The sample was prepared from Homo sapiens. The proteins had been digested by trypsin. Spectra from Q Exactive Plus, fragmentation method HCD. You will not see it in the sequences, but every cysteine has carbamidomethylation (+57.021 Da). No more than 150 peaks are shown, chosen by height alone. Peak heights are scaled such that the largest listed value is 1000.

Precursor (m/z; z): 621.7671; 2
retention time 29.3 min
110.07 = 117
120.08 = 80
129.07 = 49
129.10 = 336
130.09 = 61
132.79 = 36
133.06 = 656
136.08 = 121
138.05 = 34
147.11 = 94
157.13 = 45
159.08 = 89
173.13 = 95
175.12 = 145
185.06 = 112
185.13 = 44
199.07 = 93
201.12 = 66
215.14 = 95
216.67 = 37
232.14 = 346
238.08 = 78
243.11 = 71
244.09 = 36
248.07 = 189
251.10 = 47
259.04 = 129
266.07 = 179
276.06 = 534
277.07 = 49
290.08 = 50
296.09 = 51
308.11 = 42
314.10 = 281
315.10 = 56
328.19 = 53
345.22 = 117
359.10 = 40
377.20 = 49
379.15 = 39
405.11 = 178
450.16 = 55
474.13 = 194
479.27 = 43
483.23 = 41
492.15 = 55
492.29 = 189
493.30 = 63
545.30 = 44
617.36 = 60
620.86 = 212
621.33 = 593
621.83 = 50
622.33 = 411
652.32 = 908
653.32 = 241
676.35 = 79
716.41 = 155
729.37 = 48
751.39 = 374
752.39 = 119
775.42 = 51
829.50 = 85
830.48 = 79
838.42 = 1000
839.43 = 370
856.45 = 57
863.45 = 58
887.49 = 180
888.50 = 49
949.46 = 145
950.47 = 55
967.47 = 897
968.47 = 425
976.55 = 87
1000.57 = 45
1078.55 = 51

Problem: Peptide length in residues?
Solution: It has 10 residues.

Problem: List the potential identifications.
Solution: {"DCESVCFIGR": "99%"}

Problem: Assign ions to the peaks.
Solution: imm. F 120.08, y1 175.12, y2 232.14, a2 248.07, b2 276.06, b2 13C 277.07, int. CE 290.08, int. CF 308.11, y3-NH3 328.19, y3 345.22, b3 405.11, b4-H2O 474.13, y4 492.29, y4 13C 493.30, y5 652.32, y5 13C 653.32, y6 751.39, y7 838.42, y7 13C 839.43, y8-H2O 949.46, y8-H2O 13C 950.47, y8 967.47, y8 13C 968.47

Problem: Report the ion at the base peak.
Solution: Peak m/z 838.42 -> y7: the last 7 residues (SVCFIGR), charge 1+.

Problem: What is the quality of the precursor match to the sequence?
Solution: The mass error is +2.2 ppm, as the calculated m/z is 621.7657.

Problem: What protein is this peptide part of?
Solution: General transcription factor 3C polypeptide 1 (GTF3C1, Q12789), residues 1976 to 1985.